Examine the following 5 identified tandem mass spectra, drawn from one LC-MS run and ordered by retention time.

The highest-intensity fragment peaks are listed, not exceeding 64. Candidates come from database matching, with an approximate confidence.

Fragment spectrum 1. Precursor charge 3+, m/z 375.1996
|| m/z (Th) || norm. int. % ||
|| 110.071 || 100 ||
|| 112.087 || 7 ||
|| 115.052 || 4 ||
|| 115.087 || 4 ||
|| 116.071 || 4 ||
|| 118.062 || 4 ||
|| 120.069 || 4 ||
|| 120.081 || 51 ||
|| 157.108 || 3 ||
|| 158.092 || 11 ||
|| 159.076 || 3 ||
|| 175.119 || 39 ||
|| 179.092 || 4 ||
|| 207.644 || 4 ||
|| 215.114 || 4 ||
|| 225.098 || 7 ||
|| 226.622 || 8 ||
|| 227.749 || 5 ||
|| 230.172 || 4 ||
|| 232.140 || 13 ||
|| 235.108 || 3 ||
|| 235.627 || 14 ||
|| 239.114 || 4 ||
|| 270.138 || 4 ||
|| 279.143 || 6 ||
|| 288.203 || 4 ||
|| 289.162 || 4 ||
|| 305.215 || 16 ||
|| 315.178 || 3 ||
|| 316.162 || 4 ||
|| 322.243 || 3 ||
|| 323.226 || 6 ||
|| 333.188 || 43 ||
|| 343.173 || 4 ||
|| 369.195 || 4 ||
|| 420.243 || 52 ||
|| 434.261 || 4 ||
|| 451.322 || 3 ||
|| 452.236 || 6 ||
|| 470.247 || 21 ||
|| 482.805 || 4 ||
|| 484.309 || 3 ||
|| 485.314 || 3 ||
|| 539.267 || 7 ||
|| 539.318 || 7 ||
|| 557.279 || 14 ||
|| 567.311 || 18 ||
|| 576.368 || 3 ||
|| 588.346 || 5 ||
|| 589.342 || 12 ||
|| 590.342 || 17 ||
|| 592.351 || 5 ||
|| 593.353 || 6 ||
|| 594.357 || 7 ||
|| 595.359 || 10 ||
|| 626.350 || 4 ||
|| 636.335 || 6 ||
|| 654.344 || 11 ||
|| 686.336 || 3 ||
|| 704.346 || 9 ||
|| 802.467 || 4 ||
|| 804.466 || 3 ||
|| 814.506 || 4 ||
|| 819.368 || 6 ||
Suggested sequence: (tmtpro)-DFSHTGR
Confidence in the match: 99%
Other possibilities: nothing close
Calculated mass: 1122.5743 Da
What each peak is: immonium H (110.071) | immonium R-NH3 (112.087) | immonium F (120.081) | y(1)-H2O+ (157.108) | y(1)-NH3+ (158.092) | TG internal (159.076) | y(1)+ (175.119) | y(2)-NH3+ (215.114) | SH internal (225.098) | y(4)-H2O++ (226.622) | y(2)+ (232.140) | FS internal (235.108) | y(4)++ (235.627) | HT internal (239.114) | y(5)-H2O++ (270.138) | y(5)++ (279.143) | tag ion (305.215) | y(3)-H2O+ (315.178) | y(3)-NH3+ (316.162) | y(3)+ (333.188) | p-H2O+++ (369.195) | b(1)+ (420.243) | y(4)-H2O+ (452.236) | y(4)+ (470.247) | y(5)-H2O+ (539.267) | a(2)+ (539.318) | y(5)+ (557.279) | b(2)+ (567.311) | a(3)+ (626.350) | b(3)-H2O+ (636.335) | b(3)+ (654.344) | y(6)-H2O+ (686.336) | y(6)+ (704.346)

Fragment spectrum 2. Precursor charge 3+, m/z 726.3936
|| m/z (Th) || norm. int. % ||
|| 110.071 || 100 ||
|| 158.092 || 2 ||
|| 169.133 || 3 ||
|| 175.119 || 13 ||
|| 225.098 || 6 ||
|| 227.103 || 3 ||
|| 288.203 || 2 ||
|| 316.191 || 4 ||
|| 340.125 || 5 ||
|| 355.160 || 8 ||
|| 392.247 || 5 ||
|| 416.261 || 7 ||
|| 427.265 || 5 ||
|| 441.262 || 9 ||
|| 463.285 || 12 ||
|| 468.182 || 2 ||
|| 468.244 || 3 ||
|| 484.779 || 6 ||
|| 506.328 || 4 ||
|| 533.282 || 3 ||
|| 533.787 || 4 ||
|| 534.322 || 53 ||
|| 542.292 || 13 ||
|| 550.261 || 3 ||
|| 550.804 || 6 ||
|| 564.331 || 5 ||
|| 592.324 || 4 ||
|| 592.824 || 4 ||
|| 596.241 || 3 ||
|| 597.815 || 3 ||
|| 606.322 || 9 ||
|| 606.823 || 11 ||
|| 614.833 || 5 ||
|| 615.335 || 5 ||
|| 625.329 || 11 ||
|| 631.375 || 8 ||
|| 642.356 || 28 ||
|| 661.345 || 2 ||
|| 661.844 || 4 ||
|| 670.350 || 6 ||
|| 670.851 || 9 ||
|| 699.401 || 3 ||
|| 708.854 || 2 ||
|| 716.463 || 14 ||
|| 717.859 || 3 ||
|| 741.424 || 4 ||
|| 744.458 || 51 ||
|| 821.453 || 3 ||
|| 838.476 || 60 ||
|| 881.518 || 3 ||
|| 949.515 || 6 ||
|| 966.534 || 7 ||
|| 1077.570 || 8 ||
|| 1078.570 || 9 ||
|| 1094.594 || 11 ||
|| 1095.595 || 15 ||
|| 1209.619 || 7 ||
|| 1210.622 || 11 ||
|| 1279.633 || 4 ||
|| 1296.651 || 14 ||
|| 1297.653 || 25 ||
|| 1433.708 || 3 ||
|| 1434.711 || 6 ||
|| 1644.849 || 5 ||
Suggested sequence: (tmtpro)-SAAPLHSDQQPVPEQLR
Confidence in the match: 99%
Other possibilities: nothing close
Calculated mass: 2176.1561 Da
What each peak is: immonium H (110.071) | y(1)-NH3+ (158.092) | y(1)+ (175.119) | HS internal (225.098) | PE internal (227.103) | y(2)+ (288.203) | HSD internal (340.125) | PEQ internal (355.160) | b(1)+ (392.247) | y(3)+ (416.261) | b(6)++ (441.262) | b(2)+ (463.285) | HSDQ internal (468.182) | PEQL internal (468.244) | b(7)++ (484.779) | a(3)+ (506.328) | b(8)-H2O++ (533.282) | b(3)+ (534.322) | b(8)++ (542.292) | PLHSD internal (550.261) | b(9)-NH3++ (597.815) | b(9)++ (606.322) | b(9)++ isotope (606.823) | y(5)-NH3+ (625.329) | b(4)+ (631.375) | y(5)+ (642.356) | b(10)-H2O++ (661.345) | b(10)-NH3++ (661.844) | b(10)++ (670.350) | b(10)++ isotope (670.851) | y(12)-NH3++ (708.854) | a(5)+ (716.463) | y(6)+ (741.424) | b(5)+ (744.458) | y(7)-NH3+ (821.453) | y(7)+ (838.476) | b(6)+ (881.518) | y(8)-NH3+ (949.515) | y(8)+ (966.534) | y(9)-NH3+ (1077.570) | y(9)-NH3+ isotope (1078.570) | y(9)+ (1094.594) | y(9)+ isotope (1095.595) | y(10)+ (1209.619) | y(11)-NH3+ (1279.633) | y(11)+ (1296.651) | y(12)+ (1433.708)

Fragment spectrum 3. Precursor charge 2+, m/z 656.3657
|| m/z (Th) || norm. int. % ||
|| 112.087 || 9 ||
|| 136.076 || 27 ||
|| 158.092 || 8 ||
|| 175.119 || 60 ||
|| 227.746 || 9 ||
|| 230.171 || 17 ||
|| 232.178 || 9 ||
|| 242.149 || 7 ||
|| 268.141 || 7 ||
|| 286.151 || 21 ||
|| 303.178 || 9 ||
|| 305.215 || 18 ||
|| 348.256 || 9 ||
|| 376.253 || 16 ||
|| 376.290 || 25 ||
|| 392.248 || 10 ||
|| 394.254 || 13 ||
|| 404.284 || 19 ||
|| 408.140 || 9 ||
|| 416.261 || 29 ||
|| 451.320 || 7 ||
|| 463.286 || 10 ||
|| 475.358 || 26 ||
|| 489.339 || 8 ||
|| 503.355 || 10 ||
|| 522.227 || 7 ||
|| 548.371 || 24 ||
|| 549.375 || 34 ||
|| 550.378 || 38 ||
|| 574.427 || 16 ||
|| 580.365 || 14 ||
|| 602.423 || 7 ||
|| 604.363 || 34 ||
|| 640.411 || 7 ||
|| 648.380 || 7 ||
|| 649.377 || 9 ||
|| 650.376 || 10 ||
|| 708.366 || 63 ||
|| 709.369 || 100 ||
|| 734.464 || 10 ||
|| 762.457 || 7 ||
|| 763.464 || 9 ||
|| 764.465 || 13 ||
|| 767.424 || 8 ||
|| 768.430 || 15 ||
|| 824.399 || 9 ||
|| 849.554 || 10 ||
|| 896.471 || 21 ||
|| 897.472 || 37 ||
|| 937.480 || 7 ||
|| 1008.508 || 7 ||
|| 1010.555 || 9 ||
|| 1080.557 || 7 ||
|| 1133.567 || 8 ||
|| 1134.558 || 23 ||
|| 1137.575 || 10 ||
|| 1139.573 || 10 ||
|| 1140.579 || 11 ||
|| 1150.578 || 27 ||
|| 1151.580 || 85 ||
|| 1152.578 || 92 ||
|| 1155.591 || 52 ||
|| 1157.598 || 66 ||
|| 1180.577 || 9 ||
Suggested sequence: (tmtpro)-AIDYEIQR
Confidence in the match: 99%
Other possibilities: nothing close
Calculated mass: 1310.7155 Da
What each peak is: immonium R-NH3 (112.087) | immonium Y (136.076) | y(1)-NH3+ (158.092) | y(1)+ (175.119) | y(2)-NH3+ (286.151) | y(2)+ (303.178) | tag ion (305.215) | a(1)+ (348.256) | b(1)+ (376.253) | DYE internal (408.140) | y(3)+ (416.261) | b(2)+ (489.339) | b(3)+ (604.363) | y(5)+ (708.366) | b(4)+ (767.424) | b(5)+ (896.471)

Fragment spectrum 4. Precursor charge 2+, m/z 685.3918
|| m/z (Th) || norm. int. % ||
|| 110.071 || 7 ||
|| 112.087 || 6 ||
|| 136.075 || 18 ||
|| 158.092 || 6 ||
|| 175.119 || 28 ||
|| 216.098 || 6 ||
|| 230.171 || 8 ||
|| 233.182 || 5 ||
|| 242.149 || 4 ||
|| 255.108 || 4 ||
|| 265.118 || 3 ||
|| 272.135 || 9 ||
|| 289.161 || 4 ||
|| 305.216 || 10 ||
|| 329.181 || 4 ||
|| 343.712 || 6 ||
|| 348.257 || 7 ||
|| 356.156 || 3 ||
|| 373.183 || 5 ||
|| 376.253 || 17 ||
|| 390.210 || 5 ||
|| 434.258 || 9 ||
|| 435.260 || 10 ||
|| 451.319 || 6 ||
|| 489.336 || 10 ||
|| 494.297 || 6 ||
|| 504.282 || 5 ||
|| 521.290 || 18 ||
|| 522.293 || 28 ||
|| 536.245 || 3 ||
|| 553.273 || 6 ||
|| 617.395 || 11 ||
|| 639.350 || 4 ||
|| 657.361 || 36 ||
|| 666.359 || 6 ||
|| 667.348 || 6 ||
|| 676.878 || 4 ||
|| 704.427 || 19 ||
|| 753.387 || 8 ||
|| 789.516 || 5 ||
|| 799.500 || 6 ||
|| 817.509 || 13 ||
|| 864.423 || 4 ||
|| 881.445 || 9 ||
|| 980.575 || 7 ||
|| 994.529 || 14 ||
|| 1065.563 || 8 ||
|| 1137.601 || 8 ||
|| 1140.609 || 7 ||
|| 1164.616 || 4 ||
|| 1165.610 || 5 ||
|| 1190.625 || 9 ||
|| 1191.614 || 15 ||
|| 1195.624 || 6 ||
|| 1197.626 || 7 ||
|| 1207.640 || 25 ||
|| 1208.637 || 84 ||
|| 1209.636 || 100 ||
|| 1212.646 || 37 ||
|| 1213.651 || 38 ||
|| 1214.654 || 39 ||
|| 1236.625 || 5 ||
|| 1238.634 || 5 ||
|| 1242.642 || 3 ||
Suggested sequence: (tmtpro)-ALQSLYTNR
Confidence in the match: 99%
Other possibilities: nothing close
Calculated mass: 1368.7686 Da
What each peak is: immonium R-NH3 (112.087) | immonium Y (136.075) | y(1)-NH3+ (158.092) | y(1)+ (175.119) | y(2)-NH3+ (272.135) | y(2)+ (289.161) | tag ion (305.216) | LQS internal (329.181) | a(1)+ (348.257) | y(3)-NH3+ (373.183) | b(1)+ (376.253) | y(3)+ (390.210) | b(2)+ (489.336) | y(4)-NH3+ (536.245) | y(4)+ (553.273) | b(3)+ (617.395) | y(5)+ (666.359) | p-NH3++ (676.878) | b(4)+ (704.427) | y(6)+ (753.387) | a(5)+ (789.516) | b(5)-H2O+ (799.500) | b(5)+ (817.509) | y(7)-NH3+ (864.423) | y(7)+ (881.445) | b(6)+ (980.575) | y(8)+ (994.529)

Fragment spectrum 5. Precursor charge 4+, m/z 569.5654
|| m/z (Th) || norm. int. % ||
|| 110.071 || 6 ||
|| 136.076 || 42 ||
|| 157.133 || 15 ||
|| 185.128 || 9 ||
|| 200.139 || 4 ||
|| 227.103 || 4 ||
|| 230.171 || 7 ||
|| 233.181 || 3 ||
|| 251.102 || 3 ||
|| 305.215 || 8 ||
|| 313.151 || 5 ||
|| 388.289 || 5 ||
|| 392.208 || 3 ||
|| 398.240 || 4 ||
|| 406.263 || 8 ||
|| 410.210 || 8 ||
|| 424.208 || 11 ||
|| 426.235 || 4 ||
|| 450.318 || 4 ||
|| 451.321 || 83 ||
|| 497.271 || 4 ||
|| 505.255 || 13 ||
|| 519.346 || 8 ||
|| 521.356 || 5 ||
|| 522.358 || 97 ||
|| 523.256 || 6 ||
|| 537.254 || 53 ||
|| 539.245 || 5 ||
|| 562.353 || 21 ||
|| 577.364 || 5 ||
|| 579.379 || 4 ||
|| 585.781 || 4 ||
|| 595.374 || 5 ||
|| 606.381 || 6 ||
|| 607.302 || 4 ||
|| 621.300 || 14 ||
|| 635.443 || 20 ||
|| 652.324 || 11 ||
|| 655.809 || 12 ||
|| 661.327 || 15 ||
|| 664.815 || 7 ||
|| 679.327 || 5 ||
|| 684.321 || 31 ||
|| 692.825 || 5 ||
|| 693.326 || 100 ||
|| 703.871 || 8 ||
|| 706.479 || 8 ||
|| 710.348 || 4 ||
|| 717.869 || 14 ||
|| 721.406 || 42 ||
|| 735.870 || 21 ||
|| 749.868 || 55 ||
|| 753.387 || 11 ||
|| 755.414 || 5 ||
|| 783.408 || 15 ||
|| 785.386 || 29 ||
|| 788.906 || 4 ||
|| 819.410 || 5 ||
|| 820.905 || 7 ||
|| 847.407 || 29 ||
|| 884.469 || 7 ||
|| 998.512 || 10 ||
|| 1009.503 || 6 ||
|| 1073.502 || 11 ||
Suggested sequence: (tmtpro)-SNM(ox)GHPEPASGLAALAK(tmtpro)
Confidence in the match: 99%
Other possibilities: nothing close
Calculated mass: 2274.2287 Da
What each peak is: immonium H (110.071) | LA-CO internal (157.133) | LA internal (185.128) | PE internal (227.103) | tag ion (305.215) | PASG internal (313.151) | b(5)++ (424.208) | PASGL internal (426.235) | y(1)+ (451.321) | PASGLA internal (497.271) | y(2)+ (522.358) | b(7)++ (537.254) | PEPASG internal (539.245) | b(8)++ (585.781) | b(9)++ (621.300) | y(3)+ (635.443) | b(10)-H2O++ (655.809) | b(10)++ (664.815) | b(11)-H2O++ (684.321) | b(11)++ (693.326) | y(4)+ (706.479) | b(4)+ (710.348) | b(12)++ (749.868) | b(5)-CH4SO+ (783.408) | b(13)++ (785.386) | a(5)+ (819.410) | b(14)++ (820.905) | b(5)+ (847.407) | b(7)-CH4SO+ (1009.503) | b(7)+ (1073.502)

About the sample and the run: The sample derives from Homo sapiens. Conditions of this sample: material: cells. The digestion used trypsin. Ions fragmented via HCD.